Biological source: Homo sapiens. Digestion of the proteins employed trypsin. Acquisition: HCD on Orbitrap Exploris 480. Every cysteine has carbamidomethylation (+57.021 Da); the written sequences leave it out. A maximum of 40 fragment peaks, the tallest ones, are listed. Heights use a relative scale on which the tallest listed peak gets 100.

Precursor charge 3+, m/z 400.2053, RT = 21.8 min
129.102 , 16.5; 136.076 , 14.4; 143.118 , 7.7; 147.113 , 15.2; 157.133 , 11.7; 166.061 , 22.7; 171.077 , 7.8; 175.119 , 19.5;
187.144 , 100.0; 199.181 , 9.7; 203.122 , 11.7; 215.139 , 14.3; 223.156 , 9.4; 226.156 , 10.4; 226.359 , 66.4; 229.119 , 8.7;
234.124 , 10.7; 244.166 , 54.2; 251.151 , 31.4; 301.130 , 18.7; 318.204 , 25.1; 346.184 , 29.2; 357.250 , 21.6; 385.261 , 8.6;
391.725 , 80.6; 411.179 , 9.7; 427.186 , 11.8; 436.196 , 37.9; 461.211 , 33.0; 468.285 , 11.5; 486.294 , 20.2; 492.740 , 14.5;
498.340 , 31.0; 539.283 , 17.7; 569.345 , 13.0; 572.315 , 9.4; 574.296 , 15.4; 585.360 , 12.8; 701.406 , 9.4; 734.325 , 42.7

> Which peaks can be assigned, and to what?
y1 +R (175.119) | y4 +GGG (346.184) | y5 +N(deam) (461.211) | y6 +L (574.296) | y7 +C (734.325) | y8²⁺ +H (436.196) | y9²⁺ +I (492.740) | b2 +TI (215.139) | a2 (187.144) | internal-IHC (411.179)

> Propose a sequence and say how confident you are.
TIIHCLN(deam)GGGR - 99%

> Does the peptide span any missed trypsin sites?
Missed cleavages: none.